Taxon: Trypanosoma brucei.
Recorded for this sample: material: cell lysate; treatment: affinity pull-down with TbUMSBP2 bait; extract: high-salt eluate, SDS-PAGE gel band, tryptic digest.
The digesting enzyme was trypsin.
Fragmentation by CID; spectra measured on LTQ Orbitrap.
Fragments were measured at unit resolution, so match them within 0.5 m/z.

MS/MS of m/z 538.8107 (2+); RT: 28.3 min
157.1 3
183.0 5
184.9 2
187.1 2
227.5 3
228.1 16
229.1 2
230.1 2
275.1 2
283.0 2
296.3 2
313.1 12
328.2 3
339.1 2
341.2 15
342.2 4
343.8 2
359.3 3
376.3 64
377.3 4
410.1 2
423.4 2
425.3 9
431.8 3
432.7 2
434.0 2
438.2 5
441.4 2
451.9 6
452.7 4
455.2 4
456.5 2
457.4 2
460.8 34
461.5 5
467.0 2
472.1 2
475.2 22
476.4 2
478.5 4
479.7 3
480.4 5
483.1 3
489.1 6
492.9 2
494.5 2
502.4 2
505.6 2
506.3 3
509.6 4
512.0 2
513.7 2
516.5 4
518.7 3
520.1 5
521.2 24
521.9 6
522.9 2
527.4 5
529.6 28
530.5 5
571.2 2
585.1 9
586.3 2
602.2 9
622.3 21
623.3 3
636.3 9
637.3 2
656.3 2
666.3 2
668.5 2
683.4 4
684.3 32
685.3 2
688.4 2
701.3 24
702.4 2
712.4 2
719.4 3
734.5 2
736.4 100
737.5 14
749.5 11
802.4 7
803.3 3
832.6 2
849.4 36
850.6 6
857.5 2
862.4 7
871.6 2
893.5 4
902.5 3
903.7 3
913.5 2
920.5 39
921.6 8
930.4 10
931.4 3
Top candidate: GVAINFVTQK
How sure: secure, 99%
Alternative assignments: n/a
Mods: none; Formula: C49H81N13O14; Share of listed intensity explained: 64%; Bonds covered: 8 of 9; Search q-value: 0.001; Protein's organism: Trypanosoma brucei; Neutral mass: 1075.607 Da; Stretches of unproven order: G1-V2
Assignments: b(2)+ 157.1; b(3)+ 228.1; y(2)+ 275.1; b(4)+ 341.2; y(3)+ 376.3; y(3)+ 13C 377.3; y(7)++ 425.3; b(5)-NH3+ 438.2; b(5)+ 455.2; y(8)++ 460.8; y(4)+ 475.2; y(4)+ 13C 476.4; precursor-H2O++ 529.6; b(6)+ 602.2; y(5)+ 622.3; y(5)+ 13C 623.3; b(7)-H2O+ 683.4; b(7)+ 701.3; b(7)+ 13C 702.4; y(6)-NH3+ 719.4; y(6)+ 736.4; y(6)+ 13C 737.5; b(8)+ 802.4; b(8)+ 13C 803.3; y(7)+ 849.4; y(7)+ 13C 850.6; y(8)+ 920.5; y(8)+ 13C 921.6; b(9)+ 930.4; b(9)+ 13C 931.4